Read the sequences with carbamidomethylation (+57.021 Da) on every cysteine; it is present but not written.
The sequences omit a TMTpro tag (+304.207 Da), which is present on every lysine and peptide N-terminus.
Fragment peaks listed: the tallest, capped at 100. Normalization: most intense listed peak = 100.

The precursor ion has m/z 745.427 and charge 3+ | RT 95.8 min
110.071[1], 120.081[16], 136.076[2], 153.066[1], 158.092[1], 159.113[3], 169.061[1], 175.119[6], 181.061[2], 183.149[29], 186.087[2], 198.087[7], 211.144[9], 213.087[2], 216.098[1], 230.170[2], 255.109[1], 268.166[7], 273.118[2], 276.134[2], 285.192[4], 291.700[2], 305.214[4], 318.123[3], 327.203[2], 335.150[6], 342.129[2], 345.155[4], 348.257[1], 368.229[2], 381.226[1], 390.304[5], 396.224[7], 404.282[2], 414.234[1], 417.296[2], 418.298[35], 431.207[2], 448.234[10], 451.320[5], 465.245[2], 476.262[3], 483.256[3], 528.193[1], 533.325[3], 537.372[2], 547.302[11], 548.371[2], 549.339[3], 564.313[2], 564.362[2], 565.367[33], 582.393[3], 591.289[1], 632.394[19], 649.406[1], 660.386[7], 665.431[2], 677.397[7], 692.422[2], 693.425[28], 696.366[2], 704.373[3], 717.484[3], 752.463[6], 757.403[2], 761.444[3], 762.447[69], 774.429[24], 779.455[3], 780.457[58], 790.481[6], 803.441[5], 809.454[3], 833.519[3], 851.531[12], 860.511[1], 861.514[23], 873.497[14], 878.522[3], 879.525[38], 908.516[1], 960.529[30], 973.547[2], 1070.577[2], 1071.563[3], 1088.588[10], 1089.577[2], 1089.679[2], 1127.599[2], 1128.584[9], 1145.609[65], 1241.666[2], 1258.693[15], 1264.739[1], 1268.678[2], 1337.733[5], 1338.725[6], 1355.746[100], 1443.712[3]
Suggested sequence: LFQSVPIGQSVNLVLCR (99%)
Modifications: only the fixed ones
Elemental formula: C94[13C]7H169N25[15N]2O27S
Calculated monoisotopic mass: 2233.2577 Da
Share of listed intensity explained: 84%
Backbone bonds with an ion: 16 of 16
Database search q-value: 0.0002
From protein: Membrane-associated guanylate kinase, WW and PDZ domain-containing protein 2 (Magi2, O88382)
Position in protein: 492-508
Protein's organism: Rattus norvegicus
Order not fixed by the main ion series: none
Annotation: y1 175.119, y2 335.150, y3 448.234, y4 547.302, y5 660.386, y6 774.429, y7 873.497, y8 960.529, y9 1088.588, y10 1145.609, y11 1258.693, y12 1355.746, b1 418.298, b2 565.367, b3 693.425, b4 780.457, b5 879.525, y1-NH3 158.092, y2-NH3 318.123, y3-NH3 431.207, y6-NH3 757.403, y9-H2O 1070.577, y9-NH3 1071.563, y10-H2O 1127.599, y10-NH3 1128.584, y11-NH3 1241.666, y12-H2O 1337.733, y12-NH3 1338.725, b4-H2O 762.447, b5-H2O 861.514, a1 390.304, a2 537.372, a3 665.431, a4 752.463, a5 851.531, internal-PI-CO 183.149, internal-GQ 186.087, internal-QS-H2O 198.087, internal-PI 211.144, internal-QS 216.098, internal-GQS-H2O 255.109, internal-PIG 268.166, internal-GQS 273.118, internal-FQ 276.134, internal-VNL 327.203, internal-PIGQ 396.224, internal-SVNL 414.234, internal-PIGQS 483.256, immonium F 120.081, intact tag 305.214
Likely interfering peptide: LMQIPDEEGIVIDGFPR (3+, m/z 745.07): y4 476.262, b2 549.339, y5 591.289, b3 677.397, y6 704.373, b4 790.481, y7 803.441, y9 973.547, y13 1443.712

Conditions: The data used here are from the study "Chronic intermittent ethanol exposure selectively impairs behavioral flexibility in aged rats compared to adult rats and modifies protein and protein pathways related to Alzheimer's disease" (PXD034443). Origin (species): Rattus norvegicus. Sample details: material: hippocampus; time: young adult (8 weeks old at start); tmt mix: ethanol gavage and water gavage rats; fraction: 23. The digestion used trypsin. Acquisition instrument: Q Exactive HF.